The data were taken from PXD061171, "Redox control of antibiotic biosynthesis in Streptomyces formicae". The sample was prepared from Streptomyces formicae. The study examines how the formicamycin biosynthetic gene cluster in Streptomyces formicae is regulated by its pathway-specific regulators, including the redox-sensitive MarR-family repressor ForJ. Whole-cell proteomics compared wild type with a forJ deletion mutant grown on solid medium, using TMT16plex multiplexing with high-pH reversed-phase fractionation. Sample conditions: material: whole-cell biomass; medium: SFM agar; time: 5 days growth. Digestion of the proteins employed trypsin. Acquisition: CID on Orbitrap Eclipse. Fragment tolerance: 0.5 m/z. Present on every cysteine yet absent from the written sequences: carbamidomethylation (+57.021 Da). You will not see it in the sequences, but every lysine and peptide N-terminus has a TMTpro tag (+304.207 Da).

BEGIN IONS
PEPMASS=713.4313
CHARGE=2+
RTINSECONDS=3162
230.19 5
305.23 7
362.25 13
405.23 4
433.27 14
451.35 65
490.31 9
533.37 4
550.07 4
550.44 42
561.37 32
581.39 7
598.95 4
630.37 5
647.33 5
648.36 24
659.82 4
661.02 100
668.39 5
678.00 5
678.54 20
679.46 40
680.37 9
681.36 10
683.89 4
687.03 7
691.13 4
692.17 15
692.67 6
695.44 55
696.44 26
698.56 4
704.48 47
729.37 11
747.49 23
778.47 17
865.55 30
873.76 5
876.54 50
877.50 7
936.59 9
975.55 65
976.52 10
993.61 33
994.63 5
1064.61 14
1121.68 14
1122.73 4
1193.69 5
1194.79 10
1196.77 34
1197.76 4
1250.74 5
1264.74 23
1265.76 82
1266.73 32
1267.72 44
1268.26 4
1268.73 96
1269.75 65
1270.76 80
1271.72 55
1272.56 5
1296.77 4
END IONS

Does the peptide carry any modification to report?
None to report.

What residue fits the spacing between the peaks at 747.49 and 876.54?
The gap amounts to 129.05; the matching residue is glutamate (E) at residue mass 129.04.

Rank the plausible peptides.
GAGASVEVK
Match probability: 99%

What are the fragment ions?
y1 at 451.35 | y2 at 550.44 | y3 at 679.46 | y4 at 778.47 | y5 at 865.55 | y6 at 936.59 | y7 at 993.61 | y8 at 1064.61 | b1 at 362.25 | b2 at 433.27 | b3 at 490.31 | b4 at 561.37 | b5 at 648.36 | b6 at 747.49 | b7 at 876.54 | b8 at 975.55 | b5-H2O at 630.37 | b6-H2O at 729.37 | a2 at 405.23 | parent-H2O^2 at 704.48 | y3 iso1 at 680.37 | b7 iso1 at 877.50 | b8 iso1 at 976.52 | y7 iso1 at 994.63

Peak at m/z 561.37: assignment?
Peak m/z 561.37 -> b4: the first 4 residues (GAGA), charge 1+.

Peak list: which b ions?
b1, b2, b3, b4, b5, b6, b7 and b8.